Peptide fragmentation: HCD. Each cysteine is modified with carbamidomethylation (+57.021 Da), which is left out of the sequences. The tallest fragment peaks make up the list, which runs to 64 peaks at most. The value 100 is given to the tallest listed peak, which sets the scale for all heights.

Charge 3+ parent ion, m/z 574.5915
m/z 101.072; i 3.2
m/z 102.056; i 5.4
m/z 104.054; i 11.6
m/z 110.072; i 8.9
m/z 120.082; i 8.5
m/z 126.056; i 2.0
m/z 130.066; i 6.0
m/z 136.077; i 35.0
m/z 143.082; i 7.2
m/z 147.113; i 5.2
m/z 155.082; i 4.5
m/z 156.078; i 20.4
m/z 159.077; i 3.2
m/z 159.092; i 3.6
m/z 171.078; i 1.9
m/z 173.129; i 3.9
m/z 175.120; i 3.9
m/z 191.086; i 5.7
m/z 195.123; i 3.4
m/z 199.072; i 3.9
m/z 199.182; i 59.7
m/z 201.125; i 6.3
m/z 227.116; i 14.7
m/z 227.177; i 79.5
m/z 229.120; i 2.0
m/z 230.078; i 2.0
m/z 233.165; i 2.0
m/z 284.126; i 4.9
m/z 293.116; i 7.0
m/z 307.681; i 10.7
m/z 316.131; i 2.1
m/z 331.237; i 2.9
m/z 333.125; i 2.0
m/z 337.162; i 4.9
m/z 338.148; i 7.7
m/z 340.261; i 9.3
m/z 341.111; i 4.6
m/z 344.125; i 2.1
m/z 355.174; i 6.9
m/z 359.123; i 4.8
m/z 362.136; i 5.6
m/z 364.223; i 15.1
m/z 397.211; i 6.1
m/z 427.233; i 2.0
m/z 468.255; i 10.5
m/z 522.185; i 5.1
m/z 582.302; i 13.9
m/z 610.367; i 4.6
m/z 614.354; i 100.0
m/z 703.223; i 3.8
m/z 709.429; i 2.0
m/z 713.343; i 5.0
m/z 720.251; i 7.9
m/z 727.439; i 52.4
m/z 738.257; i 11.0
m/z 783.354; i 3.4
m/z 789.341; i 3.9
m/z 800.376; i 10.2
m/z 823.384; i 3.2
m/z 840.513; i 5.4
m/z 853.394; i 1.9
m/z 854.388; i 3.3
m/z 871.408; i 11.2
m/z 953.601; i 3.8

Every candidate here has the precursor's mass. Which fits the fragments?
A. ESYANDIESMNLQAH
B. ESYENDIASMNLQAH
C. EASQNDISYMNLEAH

The answer is ESYENDIASMNLQAH, option B.

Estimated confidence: confident, 99%
Annotated peaks: imm. Y (136.08), y1 (156.08), y2 (227.12), y5 (582.30), imm. M (104.05), y8 (871.41), b6 (738.26), y4 (468.26), y7 (800.38), imm. H (110.07), b6-H2O (720.25), y3-NH3 (338.15), y3 (355.17), b3-H2O (362.14), a1 (102.06), internal YEND (522.19), y6 (713.34), y3-H2O (337.16), internal END (359.12), internal END-H2O (341.11), b2-H2O (199.07), y7-NH3 (783.35), y8-NH3 (854.39), imm. Q (101.07), internal NLQA (427.23), internal SMN (333.13), y8-H2O (853.39)